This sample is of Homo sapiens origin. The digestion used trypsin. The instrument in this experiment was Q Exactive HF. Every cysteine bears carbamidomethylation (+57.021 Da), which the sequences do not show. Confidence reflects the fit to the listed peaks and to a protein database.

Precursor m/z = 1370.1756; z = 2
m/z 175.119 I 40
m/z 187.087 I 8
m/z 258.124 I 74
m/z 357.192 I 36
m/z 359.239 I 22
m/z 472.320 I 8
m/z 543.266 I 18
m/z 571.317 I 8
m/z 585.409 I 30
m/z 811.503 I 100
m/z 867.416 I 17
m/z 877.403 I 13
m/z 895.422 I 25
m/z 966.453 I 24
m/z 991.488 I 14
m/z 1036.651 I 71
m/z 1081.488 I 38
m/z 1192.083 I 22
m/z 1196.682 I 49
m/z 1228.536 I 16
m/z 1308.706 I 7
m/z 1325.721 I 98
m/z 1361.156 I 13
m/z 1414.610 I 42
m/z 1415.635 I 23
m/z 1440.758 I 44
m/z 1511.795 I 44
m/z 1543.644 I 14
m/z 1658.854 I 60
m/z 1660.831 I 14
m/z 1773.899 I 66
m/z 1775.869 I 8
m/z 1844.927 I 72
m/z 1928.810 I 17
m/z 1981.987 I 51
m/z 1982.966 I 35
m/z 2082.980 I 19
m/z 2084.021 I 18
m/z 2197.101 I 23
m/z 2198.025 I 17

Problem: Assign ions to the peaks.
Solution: 175.119 is y1 +R, 359.239 is y3 +AI, 472.320 is y4 +L, 585.409 is y5 +L, 811.503 is y7 +PE, 1036.651 is y9 +PK, 1196.682 is y10 +C, 1325.721 is y11 +E, 1440.758 is y12 +D, 1511.795 is y13 +A, 1658.854 is y14 +F, 1773.899 is y15 +D, 1844.927 is y16 +A, 1981.987 is y17 +H, 991.488 is y17++, 2197.101 is y19 +NT, 1192.083 is y20++ +W, 258.124 is b2 +AW, 357.192 is b3 +V, 543.266 is b4 +W, 895.422 is b7 +NTH, 966.453 is b8 +A, 1081.488 is b9 +D, 1228.536 is b10 +F, 1414.610 is b12 +AD, 1543.644 is b13 +E, 1928.810 is b16 +CPK, 1308.706 is y11-NH3, 877.403 is b7-H2O, 1361.156 is precursor-H2O++

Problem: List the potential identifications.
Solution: AWVWNTHADFADECPKPELLAIR 0.99